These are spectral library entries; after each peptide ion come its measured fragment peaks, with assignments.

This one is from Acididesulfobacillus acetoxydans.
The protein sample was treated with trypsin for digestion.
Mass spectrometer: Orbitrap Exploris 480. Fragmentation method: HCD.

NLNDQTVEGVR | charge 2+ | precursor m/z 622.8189
110.072 | 9; 129.103 | 36; 134.148 | 4; 138.094 | 4; 141.103 | 6
147.114 | 7; 155.119 | 12; 160.118 | 3; 161.441 | 3; 175.121 | 16 = y1
183.113 | 19; 200.141 | 85 = a2; 202.934 | 3; 211.110 | 5 = b2-NH3; 218.151 | 5
226.120 | 5; 228.135 | 29 = b2; 240.136 | 12; 244.133 | 10; 274.193 | 4 = y2
275.211 | 7; 314.186 | 4 = a3; 331.211 | 22 = y3; 332.219 | 4; 353.146 | 4
390.237 | 5; 450.233 | 4; 460.255 | 26 = y4; 494.241 | 4; 559.319 | 23 = y5
562.274 | 5; 565.296 | 4; 570.784 | 5; 597.288 | 5; 604.317 | 4
613.841 | 7; 614.328 | 9; 630.610 | 4; 646.352 | 7; 660.369 | 36 = y6
771.409 | 8 = y7-NH3; 788.432 | 31 = y7; 789.426 | 8; 804.893 | 6; 831.437 | 6
886.446 | 5; 888.472 | 10; 889.456 | 5; 903.458 | 49 = y8; 968.423 | 4
980.135 | 4; 987.534 | 8; 990.522 | 5; 1000.476 | 20 = y9-NH3; 1017.502 | 100 = y9
1028.480 | 5; 1123.540 | 5; 1140.568 | 16
Conf.: 0.99